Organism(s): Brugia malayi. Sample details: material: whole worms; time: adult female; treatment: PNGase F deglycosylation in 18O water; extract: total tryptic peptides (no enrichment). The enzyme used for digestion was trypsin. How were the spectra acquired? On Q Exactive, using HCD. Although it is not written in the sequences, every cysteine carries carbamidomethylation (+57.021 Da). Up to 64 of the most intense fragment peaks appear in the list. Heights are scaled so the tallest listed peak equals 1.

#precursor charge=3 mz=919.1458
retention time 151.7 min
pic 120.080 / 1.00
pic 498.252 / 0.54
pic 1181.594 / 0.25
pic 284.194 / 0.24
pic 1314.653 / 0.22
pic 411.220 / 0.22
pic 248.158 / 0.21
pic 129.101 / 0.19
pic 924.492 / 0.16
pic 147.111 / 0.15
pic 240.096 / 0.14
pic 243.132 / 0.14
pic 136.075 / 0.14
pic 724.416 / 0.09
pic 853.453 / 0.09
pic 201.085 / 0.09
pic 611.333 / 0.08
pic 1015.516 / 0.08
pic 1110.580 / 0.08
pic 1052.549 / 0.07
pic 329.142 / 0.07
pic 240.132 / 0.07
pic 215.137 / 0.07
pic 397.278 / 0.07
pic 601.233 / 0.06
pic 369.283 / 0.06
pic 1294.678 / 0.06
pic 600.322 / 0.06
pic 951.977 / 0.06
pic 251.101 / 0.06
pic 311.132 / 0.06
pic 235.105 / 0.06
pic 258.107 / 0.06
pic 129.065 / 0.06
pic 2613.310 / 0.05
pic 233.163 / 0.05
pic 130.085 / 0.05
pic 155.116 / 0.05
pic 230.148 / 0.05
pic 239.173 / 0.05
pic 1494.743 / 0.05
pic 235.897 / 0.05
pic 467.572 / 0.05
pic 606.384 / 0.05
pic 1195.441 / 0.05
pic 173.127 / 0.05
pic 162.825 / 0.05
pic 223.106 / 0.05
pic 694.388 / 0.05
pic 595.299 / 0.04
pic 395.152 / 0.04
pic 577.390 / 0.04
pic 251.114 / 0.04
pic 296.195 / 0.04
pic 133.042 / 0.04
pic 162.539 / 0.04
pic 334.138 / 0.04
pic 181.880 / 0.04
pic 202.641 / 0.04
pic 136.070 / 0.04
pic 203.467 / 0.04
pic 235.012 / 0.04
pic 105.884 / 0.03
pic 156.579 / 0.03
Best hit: IGIICGSGLGSIADFIEQAEILSYTK
Confidence in the match: firm
Modified residues: only the fixed ones | Chemical formula: C123H199N29O40S | Monoisotopic mass: 2754.4150 Da | Matched intensity: 77% | Bond coverage: 15 of 25 | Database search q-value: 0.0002 | Organism: Brugia malayi | Precursor neutral mass: 2754.416 Da | Residues the ladder does not order: I1-I3, C5-S11, I12-D14
Fragment assignments:
120.08  imm. F
129.10  y1-H2O
130.09  y1-NH3
133.04  imm. C(cam)
136.08  imm. Y
147.11  y1
201.09  int. AE
215.14  int. IE-CO
223.11  int. SY-CO
230.15  y2-H2O
240.10  int. EQ-H2O
243.13  int. IE
248.16  y2
251.10  int. SY
258.11  int. EQ
284.19  b3
311.13  int. EQA-H2O
329.14  int. EQA
334.14  int. ADF
369.28  a4
397.28  b4
411.22  y3
498.25  y4
611.33  y5
724.42  y6
853.45  y7
924.49  y8
1015.52  b11
1052.55  y9
1110.58  b12-H2O
1181.59  y10
1294.68  y11
1314.65  b14